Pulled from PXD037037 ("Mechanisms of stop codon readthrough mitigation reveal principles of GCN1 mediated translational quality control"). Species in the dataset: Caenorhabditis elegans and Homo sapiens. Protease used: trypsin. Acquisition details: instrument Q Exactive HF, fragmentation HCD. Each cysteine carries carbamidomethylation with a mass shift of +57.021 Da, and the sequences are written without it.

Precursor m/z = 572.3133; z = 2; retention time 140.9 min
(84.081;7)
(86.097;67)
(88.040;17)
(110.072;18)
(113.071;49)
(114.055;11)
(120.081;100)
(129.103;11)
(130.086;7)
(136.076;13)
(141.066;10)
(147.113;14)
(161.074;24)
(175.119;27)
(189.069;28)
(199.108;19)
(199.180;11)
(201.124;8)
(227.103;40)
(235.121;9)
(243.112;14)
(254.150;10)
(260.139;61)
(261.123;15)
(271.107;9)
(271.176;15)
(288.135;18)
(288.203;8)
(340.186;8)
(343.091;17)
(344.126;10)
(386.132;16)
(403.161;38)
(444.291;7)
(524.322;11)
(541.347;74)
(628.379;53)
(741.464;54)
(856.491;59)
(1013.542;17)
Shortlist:
- (+26)-NFDLSPGVLR	0.80
Assigned peaks: 175.12 (y1) | 288.20 (y2) | 444.29 (y4) | 541.35 (y5) | 271.18 (y5++) | 628.38 (y6) | 741.46 (y7) | 856.49 (y8) | 141.07 (b1) | 288.14 (b2) | 403.16 (b3) | 524.32 (y5-NH3) | 271.11 (b2-NH3) | 386.13 (b3-NH3) | 113.07 (a1) | 260.14 (a2) | 201.12 (int(LS)) | 254.15 (int(PGV)) | 86.10 (imm L/I) | 88.04 (imm D) | 120.08 (imm F)